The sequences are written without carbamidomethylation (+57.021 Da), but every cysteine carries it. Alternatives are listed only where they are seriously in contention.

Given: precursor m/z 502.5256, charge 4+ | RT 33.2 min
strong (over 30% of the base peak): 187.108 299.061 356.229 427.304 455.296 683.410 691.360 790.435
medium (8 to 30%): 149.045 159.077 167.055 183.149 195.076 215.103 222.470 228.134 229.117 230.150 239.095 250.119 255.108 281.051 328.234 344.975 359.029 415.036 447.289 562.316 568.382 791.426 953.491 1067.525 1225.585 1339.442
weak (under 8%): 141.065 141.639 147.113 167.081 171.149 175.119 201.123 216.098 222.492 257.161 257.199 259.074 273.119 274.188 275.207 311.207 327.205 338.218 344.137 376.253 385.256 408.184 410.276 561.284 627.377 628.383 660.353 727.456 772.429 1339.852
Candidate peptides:
* KGAVVIDVGTNYVEDATKK (prob. 99%)
Formula: C88H147N23O30 | Error: +2.4 ppm | Intensity explained: 60% | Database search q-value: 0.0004 | Source protein: C-1-tetrahydrofolate synthase, cytoplasmic (SMACR_06300, A0A8S9A023) | Protein positions: 434-452 | Organism: Sordaria macrospora | Measured neutral mass: 2006.073 Da | Order not fixed by the main ion series: K1-A3, G9-T10
Peak assignments:
y1: 147.113
y2: 275.207
y3: 376.253
y4: 447.289
y5: 562.316
y6: 691.360
y7: 790.435
y8: 953.491
y9: 1067.525
y11: 1225.585
b3: 257.161
b4: 356.229
b5: 455.296
b6: 568.382
b7: 683.410
y7-H2O: 772.429
b4-H2O: 338.218
a4: 328.234
a5: 427.304
int GT-H2O: 141.065
int GT: 159.077
int DV-CO: 187.108
int ID-CO: 201.123
int DV: 215.103
int TN: 216.098
int GAV: 228.134
int ID: 229.117
int TK: 230.150
int GTN-H2O: 255.108
int GTN: 273.119

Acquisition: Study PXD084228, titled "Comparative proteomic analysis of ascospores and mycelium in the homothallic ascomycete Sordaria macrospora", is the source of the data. The specimen is from Sordaria macrospora. Sample details: genotype: wild type; medium: SWG medium. enzyme=trypsin. Tandem mass spectra were obtained on Q Exactive HF by means of HCD fragmentation.